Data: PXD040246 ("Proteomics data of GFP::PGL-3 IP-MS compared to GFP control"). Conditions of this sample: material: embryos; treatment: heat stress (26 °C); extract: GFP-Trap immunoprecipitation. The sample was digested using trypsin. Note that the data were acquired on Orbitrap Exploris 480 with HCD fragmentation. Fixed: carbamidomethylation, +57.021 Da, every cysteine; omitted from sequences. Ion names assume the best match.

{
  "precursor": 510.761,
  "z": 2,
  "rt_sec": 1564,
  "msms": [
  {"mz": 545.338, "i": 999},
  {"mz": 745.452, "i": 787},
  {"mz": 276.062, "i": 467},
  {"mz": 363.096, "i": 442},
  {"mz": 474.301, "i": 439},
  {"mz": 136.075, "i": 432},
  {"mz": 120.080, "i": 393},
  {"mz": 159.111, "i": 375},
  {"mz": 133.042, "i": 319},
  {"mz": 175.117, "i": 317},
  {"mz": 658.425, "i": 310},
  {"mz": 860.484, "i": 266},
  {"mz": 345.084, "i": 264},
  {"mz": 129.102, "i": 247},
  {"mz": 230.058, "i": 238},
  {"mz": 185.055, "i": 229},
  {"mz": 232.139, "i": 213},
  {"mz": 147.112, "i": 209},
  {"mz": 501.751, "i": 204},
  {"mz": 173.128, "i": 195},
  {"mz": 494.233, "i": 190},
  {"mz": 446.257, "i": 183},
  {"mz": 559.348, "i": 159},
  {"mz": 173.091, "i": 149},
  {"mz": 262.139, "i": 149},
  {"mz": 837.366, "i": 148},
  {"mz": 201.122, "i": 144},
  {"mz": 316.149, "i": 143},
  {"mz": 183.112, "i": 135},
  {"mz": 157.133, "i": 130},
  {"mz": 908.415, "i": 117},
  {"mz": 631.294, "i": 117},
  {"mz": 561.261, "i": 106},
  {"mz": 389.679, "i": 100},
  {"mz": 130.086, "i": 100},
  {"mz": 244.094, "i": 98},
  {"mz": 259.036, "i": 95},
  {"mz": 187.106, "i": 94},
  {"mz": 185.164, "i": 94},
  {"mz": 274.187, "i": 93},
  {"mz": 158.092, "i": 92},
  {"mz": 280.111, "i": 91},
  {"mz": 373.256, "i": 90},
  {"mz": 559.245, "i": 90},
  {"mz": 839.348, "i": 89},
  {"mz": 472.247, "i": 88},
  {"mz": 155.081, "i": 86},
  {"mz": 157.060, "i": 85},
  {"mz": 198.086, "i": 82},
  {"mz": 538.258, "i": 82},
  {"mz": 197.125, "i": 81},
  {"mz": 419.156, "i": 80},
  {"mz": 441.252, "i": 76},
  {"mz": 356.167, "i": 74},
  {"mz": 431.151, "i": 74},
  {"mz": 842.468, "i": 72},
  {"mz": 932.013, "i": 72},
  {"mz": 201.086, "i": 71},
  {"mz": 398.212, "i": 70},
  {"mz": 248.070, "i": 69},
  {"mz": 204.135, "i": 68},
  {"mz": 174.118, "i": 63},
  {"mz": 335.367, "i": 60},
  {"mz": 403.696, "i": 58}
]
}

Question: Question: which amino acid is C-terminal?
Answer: Arginine [R].

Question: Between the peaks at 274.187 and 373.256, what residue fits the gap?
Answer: It works out to 99.069, which fits valine (V) (residue mass 99.068).

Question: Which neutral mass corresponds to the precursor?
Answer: Taking the proton mass 1.00728 off the m/z and then multiplying by 2 gives 1019.507 Da.

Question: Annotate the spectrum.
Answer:
y1 +R: 175.12
y2 +V: 274.19
y3 +V: 373.26
y4 +T: 474.30
y5 +A: 545.34
y6 +I: 658.43
y7 +S: 745.45
y8 +D: 860.48
b2 +CD: 276.06
b3 +S: 363.10
y1-NH3: 158.09
y8-H2O: 842.47
b3-H2O: 345.08
a1: 133.04
a2: 248.07
precursor-H2O^2: 501.75
int AT-H2O: 155.08
int AT: 173.09
int SI-CO: 173.13
int SI-H2O: 183.11
int SI: 201.12
int DSI: 316.15

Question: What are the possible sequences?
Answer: CDSIATVVR [firm]

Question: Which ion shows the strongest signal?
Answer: m/z 545.338 is y5: the last 5 residues (ATVVR), charge 1+.

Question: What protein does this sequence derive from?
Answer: C2H2-type domain-containing protein (CELE_T20F7.1, O02169), residues 321 to 329.